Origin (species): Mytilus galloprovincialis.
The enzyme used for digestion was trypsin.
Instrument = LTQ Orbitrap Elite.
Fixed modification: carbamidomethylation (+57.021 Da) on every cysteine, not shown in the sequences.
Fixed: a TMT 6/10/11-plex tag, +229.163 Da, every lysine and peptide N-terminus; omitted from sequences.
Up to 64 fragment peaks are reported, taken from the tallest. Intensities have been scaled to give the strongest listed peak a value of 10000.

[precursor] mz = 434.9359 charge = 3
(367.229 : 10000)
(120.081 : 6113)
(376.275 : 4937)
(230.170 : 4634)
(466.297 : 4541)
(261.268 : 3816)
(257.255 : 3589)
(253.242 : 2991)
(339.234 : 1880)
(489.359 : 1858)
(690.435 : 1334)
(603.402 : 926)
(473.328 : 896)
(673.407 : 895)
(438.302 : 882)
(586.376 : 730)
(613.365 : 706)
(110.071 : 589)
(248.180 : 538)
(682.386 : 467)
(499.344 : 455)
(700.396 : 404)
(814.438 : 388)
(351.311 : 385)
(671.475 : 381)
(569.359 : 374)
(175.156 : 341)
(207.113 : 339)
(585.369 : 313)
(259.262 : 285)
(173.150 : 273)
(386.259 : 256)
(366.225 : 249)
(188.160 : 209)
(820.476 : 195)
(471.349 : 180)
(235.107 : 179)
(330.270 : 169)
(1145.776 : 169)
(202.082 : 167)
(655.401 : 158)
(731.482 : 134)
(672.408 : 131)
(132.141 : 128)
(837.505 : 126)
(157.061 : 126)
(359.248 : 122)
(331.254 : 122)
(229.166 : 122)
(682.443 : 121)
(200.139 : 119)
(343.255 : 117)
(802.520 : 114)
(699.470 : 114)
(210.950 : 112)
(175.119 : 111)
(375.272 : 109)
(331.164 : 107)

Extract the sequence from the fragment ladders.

Taking the precursor at m/z 434.9359 with its charge of 3+, we get a neutral mass of 1301.786 Da.

Start at 19.018 (water plus a proton) and follow the y series from the C-terminus:
y1 376.275: +357.257 = K(+229.16)
y2 489.359: +113.084 = L/I
y3 603.402: +114.043 = N
y4 690.435: +87.033 = S
y5 837.505: +147.070 = F
Interval from the last y ion to the full peptide (MH+): 465.29 = a gap, perhaps H + V, after taking off the terminal +229.16

The b ions, taken from the N-terminus, build up from a proton (1.007):
b1 367.229: +366.222 = H with the terminal +229.16
b2 466.297: +99.068 = V
b3 613.365: +147.068 = F
b4 700.396: +87.031 = S
b5 814.438: +114.042 = N
Mass difference, last b ion to MH+ minus H2O: 470.34 = a gap, perhaps K(+229.16) + L/I

The peptide assignment is HVFSNLK, for which the calculated mass is 1301.786 Da. Telling L from I takes more than these masses.

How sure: 0.99
Fragment matches: 110.071 immonium H; 120.081 immonium F; 202.082 int. SN; 207.113 int. FS-CO; 230.170 cleaved tag; 235.107 int. FS; 339.234 a1; 359.248 y1-NH3; 367.229 b1; 376.275 y1; 438.302 a2; 466.297 b2; 471.349 y2-H2O; 489.359 y2; 585.369 a3; 586.376 y3-NH3; 603.402 y3; 613.365 b3; 673.407 y4-NH3; 682.386 b4-H2O; 690.435 y4; 700.396 b4; 814.438 b5; 820.476 y5-NH3; 837.505 y5